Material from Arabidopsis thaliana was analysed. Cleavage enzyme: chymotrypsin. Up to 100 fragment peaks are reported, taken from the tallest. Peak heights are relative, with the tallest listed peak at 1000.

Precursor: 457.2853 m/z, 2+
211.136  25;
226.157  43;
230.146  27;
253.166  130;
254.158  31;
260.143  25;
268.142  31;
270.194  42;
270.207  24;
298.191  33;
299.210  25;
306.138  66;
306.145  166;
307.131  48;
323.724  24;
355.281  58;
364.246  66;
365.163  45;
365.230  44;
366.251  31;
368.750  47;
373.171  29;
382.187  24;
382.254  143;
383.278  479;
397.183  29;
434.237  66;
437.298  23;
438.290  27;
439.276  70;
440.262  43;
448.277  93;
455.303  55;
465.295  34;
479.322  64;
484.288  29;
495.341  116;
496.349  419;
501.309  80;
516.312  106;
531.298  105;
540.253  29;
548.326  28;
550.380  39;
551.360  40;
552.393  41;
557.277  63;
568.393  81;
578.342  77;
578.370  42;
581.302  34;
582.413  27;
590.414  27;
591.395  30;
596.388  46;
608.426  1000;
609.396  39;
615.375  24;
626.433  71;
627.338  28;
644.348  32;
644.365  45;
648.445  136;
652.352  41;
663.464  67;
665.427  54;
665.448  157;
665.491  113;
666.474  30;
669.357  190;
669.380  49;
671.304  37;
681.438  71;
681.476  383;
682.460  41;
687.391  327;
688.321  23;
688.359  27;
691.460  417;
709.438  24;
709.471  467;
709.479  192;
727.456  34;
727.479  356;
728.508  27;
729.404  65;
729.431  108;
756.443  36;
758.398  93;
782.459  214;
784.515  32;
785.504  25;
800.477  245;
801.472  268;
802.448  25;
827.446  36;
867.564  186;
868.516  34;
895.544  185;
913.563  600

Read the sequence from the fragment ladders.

A precursor at m/z 457.2853 with charge 2+ means a neutral mass of 912.556 Da.

We read the y series from the C-terminus, starting from water plus a proton (19.018):
y2 306.145: +287.127 = maybe M + R, or T + W; order not shown
y3 434.237: +128.092 = K
y4 531.298: +97.061 = P
y5 687.391: +156.093 = R
y6 800.477: +113.086 = L/I
MH+ - last y ion: 113.09 = L/I

From the N-terminus, the b series, with one proton (1.007) as its origin:
b(n) 383.278: +382.271 = a stretch that the mass alone does not identify
b(n) 608.426: +225.148 = maybe K + P; order not shown
b(n) 709.471: +101.045 = T
From the last b ion to the whole peptide (MH+ - H2O): 186.08 = W

The matched sequence, LLRPKTW, has a theoretical mass of 912.555 Da. The steps do not tell L from I, so the letters chosen there are not shown by the ladders.

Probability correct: 0.99
Labelled peaks:
306.15: y2
355.28: a3
366.25: b3-NH3
382.25: internal RPK
383.28: b3
434.24: y3
448.28: precursor-H2O²⁺
495.34: internal LRPK
531.30: y4
590.41: b5-H2O
591.40: b5-NH3
608.43: b5
669.38: y5-H2O
681.48: a6
687.39: y5
691.46: b6-H2O
709.47: b6
782.46: y6-H2O
800.48: y6
913.56: precursor